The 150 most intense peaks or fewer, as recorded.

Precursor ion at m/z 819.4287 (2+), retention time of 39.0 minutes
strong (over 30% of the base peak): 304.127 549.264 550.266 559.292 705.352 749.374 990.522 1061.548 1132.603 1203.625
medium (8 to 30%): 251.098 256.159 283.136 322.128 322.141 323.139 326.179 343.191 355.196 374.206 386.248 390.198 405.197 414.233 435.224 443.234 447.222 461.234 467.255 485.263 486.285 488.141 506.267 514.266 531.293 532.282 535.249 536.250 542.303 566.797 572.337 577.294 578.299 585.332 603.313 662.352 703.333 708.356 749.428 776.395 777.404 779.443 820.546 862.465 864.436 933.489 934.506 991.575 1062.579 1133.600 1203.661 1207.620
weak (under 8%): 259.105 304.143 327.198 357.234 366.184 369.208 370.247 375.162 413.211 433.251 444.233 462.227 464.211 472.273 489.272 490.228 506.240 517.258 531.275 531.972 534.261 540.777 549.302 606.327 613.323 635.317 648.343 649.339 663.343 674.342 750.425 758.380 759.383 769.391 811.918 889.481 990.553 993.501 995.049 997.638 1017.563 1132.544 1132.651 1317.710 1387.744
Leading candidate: YSALAAAGAISLSDTAR
Probability: 99%
Other possibilities: none close
PTMs: none
Chemical formula: C70H116N20O25
Error: +0.5 ppm
Bonds covered: 12 of 16
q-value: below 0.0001
Source protein: Malonyl CoA-acyl carrier protein transacylase (CCNA_01746, A0A0H3C853)
Position in protein: 98-114
Protein's organism: Caulobacter vibrioides
Termini: one end was not made by the enzyme
Identified fragments: 251.098: b2, 304.127: b3-H2O, 322.141: b3, 435.224: b4, 462.227: y4, 467.255: y9++, 506.267: b5, 531.275: y11++, 549.264: y5, 549.302: a6, 550.266: y5 isotope, 559.292: b6-H2O, 566.797: y12++, 577.294: b6, 648.343: b7, 662.352: y6, 705.352: b8, 749.374: y7, 758.380: b9-H2O, 759.383: b9-H2O isotope, 776.395: b9, 862.465: y8, 889.481: b10, 933.489: y9, 990.522: y10, 1061.548: y11, 1132.603: y12, 1133.600: y12 isotope, 1203.625: y13, 1387.744: y15

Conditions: Taxon: Caulobacter vibrioides NA1000. Recorded for this sample: strain: NA1000; medium: PYE. The digesting enzyme was trypsin. What were the spectra measured on? timsTOF Pro.